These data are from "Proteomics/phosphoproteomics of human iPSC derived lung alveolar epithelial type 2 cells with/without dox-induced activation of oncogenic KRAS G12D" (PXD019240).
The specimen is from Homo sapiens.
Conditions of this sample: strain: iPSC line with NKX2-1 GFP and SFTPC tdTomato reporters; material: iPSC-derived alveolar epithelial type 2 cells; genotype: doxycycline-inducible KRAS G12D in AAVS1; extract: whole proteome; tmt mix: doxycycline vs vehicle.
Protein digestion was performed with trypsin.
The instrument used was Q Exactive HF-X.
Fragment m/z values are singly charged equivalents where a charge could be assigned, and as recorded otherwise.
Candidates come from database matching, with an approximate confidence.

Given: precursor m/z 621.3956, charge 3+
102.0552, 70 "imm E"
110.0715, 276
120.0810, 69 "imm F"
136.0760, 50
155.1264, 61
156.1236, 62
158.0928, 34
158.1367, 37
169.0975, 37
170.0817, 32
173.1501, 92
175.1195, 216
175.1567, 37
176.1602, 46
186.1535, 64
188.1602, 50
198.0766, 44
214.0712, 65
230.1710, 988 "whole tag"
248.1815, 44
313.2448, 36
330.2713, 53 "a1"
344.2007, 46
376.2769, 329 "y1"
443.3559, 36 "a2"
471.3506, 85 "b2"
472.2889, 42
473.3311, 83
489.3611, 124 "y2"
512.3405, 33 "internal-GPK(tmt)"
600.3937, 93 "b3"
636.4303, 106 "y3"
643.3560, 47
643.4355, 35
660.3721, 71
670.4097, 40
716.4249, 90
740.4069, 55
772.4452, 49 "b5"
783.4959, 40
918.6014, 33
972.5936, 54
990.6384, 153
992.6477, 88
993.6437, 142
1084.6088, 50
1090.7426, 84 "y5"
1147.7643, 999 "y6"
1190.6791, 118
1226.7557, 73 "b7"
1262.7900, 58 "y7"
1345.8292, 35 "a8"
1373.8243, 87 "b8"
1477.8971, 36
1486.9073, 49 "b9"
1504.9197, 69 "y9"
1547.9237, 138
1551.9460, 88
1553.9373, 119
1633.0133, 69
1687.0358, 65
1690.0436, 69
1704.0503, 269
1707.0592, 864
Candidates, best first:
1. (tmt)-KLEDGPK(tmt)FLK(tmt): 65%
2. K(tmt)LEDGPK(tmt)FLK(tmt): 25%
The fragments leave the site open.